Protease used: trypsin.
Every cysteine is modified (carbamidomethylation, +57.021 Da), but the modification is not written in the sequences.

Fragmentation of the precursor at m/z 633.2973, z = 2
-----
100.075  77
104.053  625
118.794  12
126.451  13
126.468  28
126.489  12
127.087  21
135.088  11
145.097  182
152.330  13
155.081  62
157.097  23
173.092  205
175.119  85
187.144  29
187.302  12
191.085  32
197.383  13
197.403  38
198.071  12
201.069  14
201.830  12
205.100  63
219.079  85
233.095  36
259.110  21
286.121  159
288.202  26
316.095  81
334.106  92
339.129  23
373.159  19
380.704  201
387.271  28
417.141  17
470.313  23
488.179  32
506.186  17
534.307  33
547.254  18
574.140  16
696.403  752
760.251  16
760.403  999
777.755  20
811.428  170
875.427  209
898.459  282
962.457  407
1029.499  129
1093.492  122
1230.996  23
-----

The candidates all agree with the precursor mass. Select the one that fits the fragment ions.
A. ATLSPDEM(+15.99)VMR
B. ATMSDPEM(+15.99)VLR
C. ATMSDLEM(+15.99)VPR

Select B (ATMSDPEM(+15.99)VLR). The counts of b and y ions that match are 4 for A, 12 for B and 9 for C.

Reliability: very strong
Fragment ions: 104.05 is imm M, 145.10 is a2+, 155.08 is b2-H2O+, 173.09 is b2+, 175.12 is y1+, 191.09 is internal MS-CO, 201.07 is internal MS-H2O, 205.10 is internal TM-CO, 219.08 is internal MS, 233.10 is internal TM, 286.12 is b3-H2O+, 288.20 is y2+, 316.10 is internal MSD-H2O, 334.11 is internal MSD, 380.70 is y6++, 387.27 is y3+, 488.18 is b5-H2O+, 506.19 is b5+, 534.31 is y4+, 547.25 is y9++, 696.40 is y6-CH4SO+, 760.40 is y6+, 811.43 is y7-CH4SO+, 875.43 is y7+, 898.46 is y8-CH4SO+, 962.46 is y8+, 1029.50 is y9-CH4SO+, 1093.49 is y9+